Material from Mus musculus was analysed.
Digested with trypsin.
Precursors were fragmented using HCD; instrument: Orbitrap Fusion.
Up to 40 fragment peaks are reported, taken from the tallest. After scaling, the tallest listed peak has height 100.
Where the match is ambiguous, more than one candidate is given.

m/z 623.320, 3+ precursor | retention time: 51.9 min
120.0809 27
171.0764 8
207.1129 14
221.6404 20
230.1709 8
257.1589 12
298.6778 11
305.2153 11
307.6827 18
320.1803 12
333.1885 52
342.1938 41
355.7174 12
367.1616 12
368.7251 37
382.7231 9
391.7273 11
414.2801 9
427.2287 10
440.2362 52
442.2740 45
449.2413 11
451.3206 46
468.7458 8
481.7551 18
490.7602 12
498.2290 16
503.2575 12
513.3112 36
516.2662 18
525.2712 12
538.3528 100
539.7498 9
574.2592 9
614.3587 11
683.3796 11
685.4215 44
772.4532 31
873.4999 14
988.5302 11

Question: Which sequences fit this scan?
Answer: [TMTpro]-HATS[Phospho]VDTSFSK[TMTpro] (0.98)

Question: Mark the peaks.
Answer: 451.3206: y1, 538.3528: y2, 685.4215: y3, 772.4532: y4, 873.4999: y5, 988.5302: y6, 442.2740: b1, 221.6404: b1^2+, 513.3112: b2, 257.1589: b2^2+, 614.3587: b3, 307.6827: b3^2+, 498.2290: b6^2+, 298.6778: b3-18^2+, 683.3796: b4-98, 342.1938: b4-98^2+, 391.7273: b5-98^2+, 449.2413: b6-98^2+, 539.7498: b7-18^2+, 414.2801: a1, 120.0809: imm(F), 305.2153: cleaved tag

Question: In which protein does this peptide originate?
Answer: Dedicator of cytokinesis protein 10 (Dock10, Q8BZN6), residues 1254 to 1264.